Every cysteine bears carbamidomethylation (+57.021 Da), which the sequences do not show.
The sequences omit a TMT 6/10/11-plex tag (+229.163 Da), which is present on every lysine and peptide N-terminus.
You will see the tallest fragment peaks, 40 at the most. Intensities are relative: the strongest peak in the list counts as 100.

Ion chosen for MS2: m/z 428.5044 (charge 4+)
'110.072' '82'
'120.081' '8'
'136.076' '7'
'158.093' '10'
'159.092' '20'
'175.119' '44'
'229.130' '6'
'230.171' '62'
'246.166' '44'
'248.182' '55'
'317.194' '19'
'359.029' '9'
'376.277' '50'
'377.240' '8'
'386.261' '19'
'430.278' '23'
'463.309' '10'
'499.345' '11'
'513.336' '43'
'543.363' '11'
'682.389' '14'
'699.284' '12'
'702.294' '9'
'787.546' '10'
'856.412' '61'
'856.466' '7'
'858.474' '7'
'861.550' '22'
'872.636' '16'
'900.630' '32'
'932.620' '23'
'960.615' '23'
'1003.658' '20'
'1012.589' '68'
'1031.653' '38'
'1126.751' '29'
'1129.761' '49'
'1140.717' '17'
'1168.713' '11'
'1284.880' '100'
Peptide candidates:
1. FYKDWHK, probability 0.98
Matched intensity: 33%; Bond coverage: 4 of 6; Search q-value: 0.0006; Protein: Ribosomal protein uL3-like (RPL3L, Q92901); Position in protein: 118-124; Taxon: Homo sapiens
Interpreted peaks:
'110.072' '82' imm. H
'120.081' '8' imm. F
'136.076' '7' imm. Y
'158.093' '10' ?
'159.092' '20' imm. W
'175.119' '44' ?
'229.130' '6' ?
'230.171' '62' whole tag
'246.166' '44' ?
'248.182' '55' ?
'317.194' '19' ?
'359.029' '9' ?
'376.277' '50' y1
'377.240' '8' b1
'386.261' '19' ?
'430.278' '23' ?
'463.309' '10' ?
'499.345' '11' ?
'513.336' '43' y2
'543.363' '11' ?
'682.389' '14' y3-NH3
'699.284' '12' ?
'702.294' '9' ?
'787.546' '10' ?
'856.412' '61' ?
'856.466' '7' ?
'858.474' '7' ?
'861.550' '22' ?
'872.636' '16' ?
'900.630' '32' ?
'932.620' '23' ?
'960.615' '23' ?
'1003.658' '20' ?
'1012.589' '68' b4
'1031.653' '38' ?
'1126.751' '29' ?
'1129.761' '49' ?
'1140.717' '17' ?
'1168.713' '11' ?
'1284.880' '100' ?

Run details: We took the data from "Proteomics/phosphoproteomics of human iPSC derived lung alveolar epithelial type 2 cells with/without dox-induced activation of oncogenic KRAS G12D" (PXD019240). The sample analysed here came from Homo sapiens. Proteolysis was carried out with trypsin. Run on Q Exactive HF-X. The peak lists were processed by MaxQuant, which moves fragments of known charge to their 1+ m/z.